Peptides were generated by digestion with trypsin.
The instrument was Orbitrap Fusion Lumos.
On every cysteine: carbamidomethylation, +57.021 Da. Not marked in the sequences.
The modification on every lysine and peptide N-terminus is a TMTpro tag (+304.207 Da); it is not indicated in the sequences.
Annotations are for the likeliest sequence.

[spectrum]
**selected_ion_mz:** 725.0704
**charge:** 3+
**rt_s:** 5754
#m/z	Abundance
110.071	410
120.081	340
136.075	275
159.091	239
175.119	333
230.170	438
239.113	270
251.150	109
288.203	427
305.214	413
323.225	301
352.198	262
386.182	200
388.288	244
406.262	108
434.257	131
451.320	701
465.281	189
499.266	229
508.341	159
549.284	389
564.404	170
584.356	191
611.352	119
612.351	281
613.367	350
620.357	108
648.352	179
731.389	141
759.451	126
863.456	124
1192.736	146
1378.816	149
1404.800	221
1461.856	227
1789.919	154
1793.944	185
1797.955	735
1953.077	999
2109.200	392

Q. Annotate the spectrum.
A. 175.119 is y1 +R, 288.203 is y2 +L, 613.367 is y5 +PVE, 1192.736 is y7 +FK, 1378.816 is y8 +W, 434.257 is b1 +E, 549.284 is b2 +D, 648.352 is b3 +V, 1461.856 is y9-CH4SO, 731.389 is b4-CH4SO, 406.262 is a1, 620.357 is a3, 120.081 is imm F, 159.091 is imm W, 305.214 is tag ion

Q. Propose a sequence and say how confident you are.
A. EDVM[+15.9949]WFKPVELR
Confidence: 99%
Runners-up: none close

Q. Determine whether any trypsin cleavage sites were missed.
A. Missed cleavages: none.

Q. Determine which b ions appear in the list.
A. b1, b2 and b3.

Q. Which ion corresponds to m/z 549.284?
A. m/z 549.284 corresponds to b2, i.e. the first 2 residues (ED), charge 1+.

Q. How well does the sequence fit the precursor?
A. By calculation the m/z is 725.0706, which means an error of -0.2 ppm.